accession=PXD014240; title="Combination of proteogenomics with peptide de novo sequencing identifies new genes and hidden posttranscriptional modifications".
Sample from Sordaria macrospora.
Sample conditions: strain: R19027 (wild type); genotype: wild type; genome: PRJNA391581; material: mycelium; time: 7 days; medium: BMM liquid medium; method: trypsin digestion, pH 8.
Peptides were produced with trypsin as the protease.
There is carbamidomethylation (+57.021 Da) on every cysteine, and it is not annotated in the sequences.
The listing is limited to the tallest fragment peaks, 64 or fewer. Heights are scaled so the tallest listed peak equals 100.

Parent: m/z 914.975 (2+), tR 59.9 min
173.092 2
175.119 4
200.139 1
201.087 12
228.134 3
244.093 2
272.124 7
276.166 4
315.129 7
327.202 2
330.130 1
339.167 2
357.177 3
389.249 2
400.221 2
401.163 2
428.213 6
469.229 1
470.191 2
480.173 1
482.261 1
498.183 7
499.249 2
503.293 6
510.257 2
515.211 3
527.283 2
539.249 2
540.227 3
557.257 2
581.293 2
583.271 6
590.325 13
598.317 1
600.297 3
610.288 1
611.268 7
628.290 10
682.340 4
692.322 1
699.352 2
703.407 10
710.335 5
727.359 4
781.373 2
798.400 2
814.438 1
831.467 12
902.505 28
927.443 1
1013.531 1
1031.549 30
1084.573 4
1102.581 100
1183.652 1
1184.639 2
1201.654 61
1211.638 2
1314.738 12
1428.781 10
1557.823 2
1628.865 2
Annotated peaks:
- y1 +R, 175.119
- y2 +T, 276.166
- y3 +I, 389.249
- y4 +N, 503.293
- y5 +S, 590.325
- y6 +L, 703.407
- y7 +Q, 831.467
- y8 +A, 902.505
- y9 +E, 1031.549
- y10 +A, 1102.581
- y11 +V, 1201.654
- y12 +L, 1314.738
- y13 +N, 1428.781
- y14 +E, 1557.823
- y15 +A, 1628.865
- b2 +AE, 201.087
- b3 +A, 272.124
- b4 +E, 401.163
- b5 +N, 515.211
- b6 +L, 628.290
- b7 +V, 727.359
- b8 +A, 798.400
- b9 +E, 927.443
- y7-NH3, 814.438
- y9-H2O, 1013.531
- y10-H2O, 1084.573
- y11-H2O, 1183.652
- y11-NH3, 1184.639
- b5-NH3, 498.183
- b6-H2O, 610.288
- b6-NH3, 611.268
- b7-NH3, 710.335
- b8-NH3, 781.373
- a2, 173.092
- a6, 600.297
- internal-NL-CO, 200.139
- internal-NL, 228.134
- internal-EN, 244.093
- internal-AEN, 315.129
- internal-NLV, 327.202
- internal-EAE, 330.130
- internal-ENL-H2O, 339.167
- internal-ENL, 357.177
- internal-AQLS, 400.221
- internal-AENL, 428.213
Best candidate: AEAENLVAEAQLSNITR
Reliability: 99%
Mods: none | Molecular formula: C76H129N23O29 | Share of listed intensity explained: 92% | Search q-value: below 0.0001 | Precursor neutral mass: 1827.935 Da